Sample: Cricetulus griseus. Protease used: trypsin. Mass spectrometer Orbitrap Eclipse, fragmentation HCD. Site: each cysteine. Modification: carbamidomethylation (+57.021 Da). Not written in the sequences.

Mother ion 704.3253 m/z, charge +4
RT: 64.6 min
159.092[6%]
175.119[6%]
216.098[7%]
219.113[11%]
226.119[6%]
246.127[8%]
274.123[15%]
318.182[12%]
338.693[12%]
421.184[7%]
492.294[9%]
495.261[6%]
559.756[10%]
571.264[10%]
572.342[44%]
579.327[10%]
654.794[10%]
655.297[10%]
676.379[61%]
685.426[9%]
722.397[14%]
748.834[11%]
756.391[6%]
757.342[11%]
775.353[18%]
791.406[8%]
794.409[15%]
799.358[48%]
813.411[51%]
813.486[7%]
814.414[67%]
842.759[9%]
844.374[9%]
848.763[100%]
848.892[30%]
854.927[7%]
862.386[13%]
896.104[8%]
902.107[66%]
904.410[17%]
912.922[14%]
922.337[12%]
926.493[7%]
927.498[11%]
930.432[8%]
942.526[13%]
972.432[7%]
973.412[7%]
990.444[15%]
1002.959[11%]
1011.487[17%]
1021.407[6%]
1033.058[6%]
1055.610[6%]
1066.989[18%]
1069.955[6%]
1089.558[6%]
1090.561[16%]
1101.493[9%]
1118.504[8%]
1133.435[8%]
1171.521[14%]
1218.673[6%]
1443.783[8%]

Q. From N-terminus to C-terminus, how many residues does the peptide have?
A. It has 25 residues.

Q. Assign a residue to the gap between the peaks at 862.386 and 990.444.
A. The spacing of 128.058 matches glutamine (Q), whose residue mass is 128.059.

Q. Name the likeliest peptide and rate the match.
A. EGPHPAWSQQVTSTHCGYDPSGLFR
Chance of being right: 0.99

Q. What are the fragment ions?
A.
159.092	Imm-W
175.119	y1
318.182	int GLF
338.693	y6 2+
421.184	b4
492.294	y4
559.756	b10 2+
571.264	b6-H2O
579.327	y5
654.794	y11 2+
655.297	y11 2+ isotope
676.379	y6
748.834	y13 2+
757.342	b7-H2O
775.353	b7
791.406	y7
799.358	y14 2+
848.892	y15 2+
862.386	b8
904.410	y16-NH3 2+
912.922	y16 2+
972.432	b9-H2O
973.412	b9-NH3
990.444	b9
1011.487	y9
1069.955	b19 2+
1118.504	b10
1171.521	y10
Further peaks fit a co-eluting peptide: LCYNSDHENLKPQYLEQLPSQLK (4+), giving b2 274.123, y5 572.342, y6 685.426, y7 813.486, y8 942.526, y9 1055.610, b9 1133.435, y10 1218.673, y12 1443.783